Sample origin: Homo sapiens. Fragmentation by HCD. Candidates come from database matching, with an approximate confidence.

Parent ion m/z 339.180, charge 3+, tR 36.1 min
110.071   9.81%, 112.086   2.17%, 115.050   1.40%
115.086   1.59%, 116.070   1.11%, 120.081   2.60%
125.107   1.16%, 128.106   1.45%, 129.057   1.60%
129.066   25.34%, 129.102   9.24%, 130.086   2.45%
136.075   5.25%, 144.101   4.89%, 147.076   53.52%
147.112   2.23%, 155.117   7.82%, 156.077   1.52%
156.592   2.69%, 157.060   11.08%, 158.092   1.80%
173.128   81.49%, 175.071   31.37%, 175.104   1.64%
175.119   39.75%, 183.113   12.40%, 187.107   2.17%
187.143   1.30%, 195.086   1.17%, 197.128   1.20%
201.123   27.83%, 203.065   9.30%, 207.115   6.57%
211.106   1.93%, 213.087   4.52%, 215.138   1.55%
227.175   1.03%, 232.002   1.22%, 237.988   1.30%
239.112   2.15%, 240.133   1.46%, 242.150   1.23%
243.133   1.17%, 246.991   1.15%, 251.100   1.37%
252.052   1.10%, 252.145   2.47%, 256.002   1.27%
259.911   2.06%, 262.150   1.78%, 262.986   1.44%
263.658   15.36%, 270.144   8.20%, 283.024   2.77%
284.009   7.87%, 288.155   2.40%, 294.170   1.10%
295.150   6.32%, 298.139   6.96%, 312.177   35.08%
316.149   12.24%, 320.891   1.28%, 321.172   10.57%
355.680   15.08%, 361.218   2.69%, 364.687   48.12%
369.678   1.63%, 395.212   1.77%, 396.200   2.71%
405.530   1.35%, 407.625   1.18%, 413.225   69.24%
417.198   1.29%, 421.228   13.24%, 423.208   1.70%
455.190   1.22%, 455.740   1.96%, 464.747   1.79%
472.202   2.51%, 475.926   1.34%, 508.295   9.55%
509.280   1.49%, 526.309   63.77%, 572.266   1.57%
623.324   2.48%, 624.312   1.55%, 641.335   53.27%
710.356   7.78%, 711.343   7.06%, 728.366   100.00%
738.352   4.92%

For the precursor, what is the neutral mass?
Applying (m/z − 1.00728) × 3 yields 1014.518 Da.

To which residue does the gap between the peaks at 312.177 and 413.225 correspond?
The spacing comes out at 101.048. That corresponds to threonine (T), residue mass 101.048.

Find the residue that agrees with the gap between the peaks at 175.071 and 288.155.
Gap of 113.084 observed, consistent with residue mass 113.084 for leucine or isoleucine (L/I).

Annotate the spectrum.
y1 (175.12), y2 (312.18), y2^2+ (156.59), y3 (413.23), y3^2+ (207.12), y4 (526.31), y4^2+ (263.66), y5 (641.34), y5^2+ (321.17), y6 (728.37), y6^2+ (364.69), y7^2+ (421.23), y8^2+ (464.75), b2 (175.07), b3 (288.16), y1-NH3 (158.09), y2-NH3 (295.15), y3-H2O (395.21), y3-NH3 (396.20), y4-H2O (508.30), y4-NH3 (509.28), y5-H2O (623.32), y5-NH3 (624.31), y6-H2O (710.36), y6-NH3 (711.34), y6-H2O^2+ (355.68), y8-H2O^2+ (455.74), b2-H2O (157.06), b3-H2O (270.14), b5-H2O (472.20), a2 (147.08), int(SL-CO) (173.13), int(SL-H2O) (183.11), int(LT-CO) (187.14), int(LT-H2O) (197.13), int(SL) (201.12), int(SD) (203.07), int(LT) (215.14), int(TH) (239.11), int(LSD-H2O) (298.14), int(LSD) (316.15), int(SDLT) (417.20), Imm-H (110.07), Imm-R-NH3 (112.09)

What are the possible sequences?
SSLSDLTHR
Probability: 90%
Next best: n/a

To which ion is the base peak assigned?
The ion observed at m/z 728.366 is y6. It represents the last 6 residues (SDLTHR), charge 1+.

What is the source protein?
Early estrogen-induced gene 1 protein (EEIG1, Q5T9C2), residues 250 to 258.

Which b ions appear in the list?
b2 and b3.

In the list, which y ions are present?
y1, y2, y3, y4, y5, y6, y7 and y8.